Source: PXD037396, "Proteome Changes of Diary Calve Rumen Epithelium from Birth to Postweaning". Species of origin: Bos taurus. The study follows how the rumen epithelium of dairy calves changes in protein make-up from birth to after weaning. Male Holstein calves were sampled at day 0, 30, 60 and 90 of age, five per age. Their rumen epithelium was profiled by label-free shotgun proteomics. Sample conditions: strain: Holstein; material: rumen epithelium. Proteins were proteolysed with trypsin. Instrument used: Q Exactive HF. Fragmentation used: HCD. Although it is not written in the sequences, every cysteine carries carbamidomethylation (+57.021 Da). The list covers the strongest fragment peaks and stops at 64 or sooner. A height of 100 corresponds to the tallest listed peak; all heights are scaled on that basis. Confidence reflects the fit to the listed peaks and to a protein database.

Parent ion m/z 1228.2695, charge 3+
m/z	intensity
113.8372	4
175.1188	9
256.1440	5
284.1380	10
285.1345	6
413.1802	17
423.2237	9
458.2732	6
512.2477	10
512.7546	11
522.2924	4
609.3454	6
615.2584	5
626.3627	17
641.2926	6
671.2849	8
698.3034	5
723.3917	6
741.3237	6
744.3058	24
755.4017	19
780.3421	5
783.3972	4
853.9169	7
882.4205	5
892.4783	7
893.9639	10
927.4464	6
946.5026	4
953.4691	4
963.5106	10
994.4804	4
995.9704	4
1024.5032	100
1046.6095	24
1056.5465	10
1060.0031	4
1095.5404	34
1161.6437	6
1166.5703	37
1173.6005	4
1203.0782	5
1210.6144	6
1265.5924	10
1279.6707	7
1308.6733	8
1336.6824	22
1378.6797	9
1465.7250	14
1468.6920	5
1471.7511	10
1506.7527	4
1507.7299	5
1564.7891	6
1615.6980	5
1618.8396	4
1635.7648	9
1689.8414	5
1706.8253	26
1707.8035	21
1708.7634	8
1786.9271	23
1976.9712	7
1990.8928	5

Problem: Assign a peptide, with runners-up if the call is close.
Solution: {"FHSGWEPPLDVLQEAPWEVEGLAAPGDEPAPVSR": "99%"}

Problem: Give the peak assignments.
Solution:
* 175.1188 = y1+
* 256.1440 = internal-PW-CO
* 284.1380 = internal-PW
* 285.1345 = b2+
* 413.1802 = internal-WEP
* 423.2237 = internal-PPLD
* 458.2732 = y4+
* 512.2477 = internal-PWEV
* 512.7546 = y10++
* 522.2924 = internal-PPLDV
* 609.3454 = y6-NH3+
* 615.2584 = b5+
* 626.3627 = y6+
* 641.2926 = internal-PWEVE
* 744.3058 = b6+
* 755.4017 = y7+
* 853.9169 = b15++
* 927.4464 = y9+
* 1024.5032 = y10+
* 1060.0031 = b18++
* 1095.5404 = y11+
* 1166.5703 = y12+
* 1265.5924 = b11+
* 1279.6707 = y13+
* 1336.6824 = y14+
* 1378.6797 = b12+
* 1465.7250 = y15+
* 1506.7527 = b13+
* 1564.7891 = y16+
* 1635.7648 = b14+
* 1706.8253 = b15+
* 1976.9712 = y19+

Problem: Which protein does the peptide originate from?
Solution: Epidermal growth factor receptor kinase substrate 8-like protein 2 (EPS8L2, G5E5T1), residues 558 to 591.

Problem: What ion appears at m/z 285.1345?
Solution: That peak, m/z 285.1345, is b2+: the first 2 residues (FH), charge 1+.

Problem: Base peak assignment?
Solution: The peak at m/z 1024.5032 is assigned to y10+, which represents the last 10 residues (PGDEPAPVSR), charge 1+.